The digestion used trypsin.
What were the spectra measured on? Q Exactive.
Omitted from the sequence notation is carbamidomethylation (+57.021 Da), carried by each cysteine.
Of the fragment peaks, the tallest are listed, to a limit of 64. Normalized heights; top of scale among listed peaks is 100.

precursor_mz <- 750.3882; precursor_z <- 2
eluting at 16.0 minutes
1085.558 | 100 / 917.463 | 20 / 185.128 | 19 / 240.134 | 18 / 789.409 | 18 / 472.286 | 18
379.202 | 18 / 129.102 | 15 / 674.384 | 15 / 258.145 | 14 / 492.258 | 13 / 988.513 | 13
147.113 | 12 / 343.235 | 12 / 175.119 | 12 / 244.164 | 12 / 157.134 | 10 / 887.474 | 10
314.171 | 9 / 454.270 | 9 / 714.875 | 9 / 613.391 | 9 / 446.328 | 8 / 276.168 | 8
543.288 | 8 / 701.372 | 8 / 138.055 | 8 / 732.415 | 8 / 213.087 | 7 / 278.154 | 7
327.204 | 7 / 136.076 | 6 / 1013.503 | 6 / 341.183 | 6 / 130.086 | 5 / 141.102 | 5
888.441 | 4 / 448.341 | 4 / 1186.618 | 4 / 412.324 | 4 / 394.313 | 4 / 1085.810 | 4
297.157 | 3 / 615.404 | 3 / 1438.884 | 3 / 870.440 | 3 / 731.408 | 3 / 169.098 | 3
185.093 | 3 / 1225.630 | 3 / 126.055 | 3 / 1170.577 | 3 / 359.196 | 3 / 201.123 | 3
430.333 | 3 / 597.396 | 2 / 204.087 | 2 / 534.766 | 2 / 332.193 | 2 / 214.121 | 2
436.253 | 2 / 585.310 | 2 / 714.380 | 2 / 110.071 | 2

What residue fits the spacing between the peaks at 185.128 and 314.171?
The spacing comes out at 129.043. That corresponds to glutamate (E), residue mass 129.043.

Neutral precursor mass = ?
The expression (m/z − 1.00728) × 2 evaluates to 1498.762 Da.

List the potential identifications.
LAETPAQDTTPVTR, 99%

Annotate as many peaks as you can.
{"y1": 175.119, "y2": 276.168, "y4": 472.286, "y6": 674.384, "y7": 789.409, "y8": 917.463, "y9": 988.513, "y10": 1085.558, "y10++": 543.288, "y11": 1186.618, "b2": 185.128, "b3": 314.171, "y4-H2O": 454.270, "y10-NH3++": 534.766, "a2": 157.134, "int PA-CO": 141.102, "int PA": 169.098, "int VT": 201.123, "int PAQ": 297.157}

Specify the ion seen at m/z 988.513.
The peak at m/z 988.513 is y9: the last 9 residues (AQDTTPVTR), charge 1+.